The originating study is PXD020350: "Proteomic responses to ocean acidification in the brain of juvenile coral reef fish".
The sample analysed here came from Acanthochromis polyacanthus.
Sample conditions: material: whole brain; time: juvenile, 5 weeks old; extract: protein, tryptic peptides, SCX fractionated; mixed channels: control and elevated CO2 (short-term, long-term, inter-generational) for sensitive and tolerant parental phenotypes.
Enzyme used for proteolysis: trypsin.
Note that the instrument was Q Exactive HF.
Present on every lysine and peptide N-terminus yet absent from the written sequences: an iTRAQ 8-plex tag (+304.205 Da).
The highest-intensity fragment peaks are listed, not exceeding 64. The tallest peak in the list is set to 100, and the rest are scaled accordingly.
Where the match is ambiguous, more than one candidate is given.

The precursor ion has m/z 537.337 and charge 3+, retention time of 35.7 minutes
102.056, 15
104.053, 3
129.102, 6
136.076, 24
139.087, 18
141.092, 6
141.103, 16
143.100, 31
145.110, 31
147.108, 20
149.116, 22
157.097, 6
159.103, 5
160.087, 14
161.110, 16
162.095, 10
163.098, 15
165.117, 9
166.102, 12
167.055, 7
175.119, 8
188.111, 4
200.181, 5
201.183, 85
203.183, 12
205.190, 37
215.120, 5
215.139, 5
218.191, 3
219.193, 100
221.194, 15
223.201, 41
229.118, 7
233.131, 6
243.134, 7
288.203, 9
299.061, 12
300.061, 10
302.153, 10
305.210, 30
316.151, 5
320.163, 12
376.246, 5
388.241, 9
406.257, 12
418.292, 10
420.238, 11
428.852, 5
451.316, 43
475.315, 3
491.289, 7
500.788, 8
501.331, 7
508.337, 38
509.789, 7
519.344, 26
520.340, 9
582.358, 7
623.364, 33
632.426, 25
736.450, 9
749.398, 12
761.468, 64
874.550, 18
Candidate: TLLELLDGK
Assignment confidence: 99%
PTMs: only the fixed ones; Share of listed intensity explained: 30%; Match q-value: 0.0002; Neutral mass: 1608.989 Da; Residues the ladder does not order: none
Peak labels:
  102.056 E immonium
  305.210 tag ion
  406.257 b1
  451.316 y1
  501.331 b2-H2O
  508.337 y2
  519.344 b2
  623.364 y3
  632.426 b3
  736.450 y4
  761.468 b4
  874.550 b5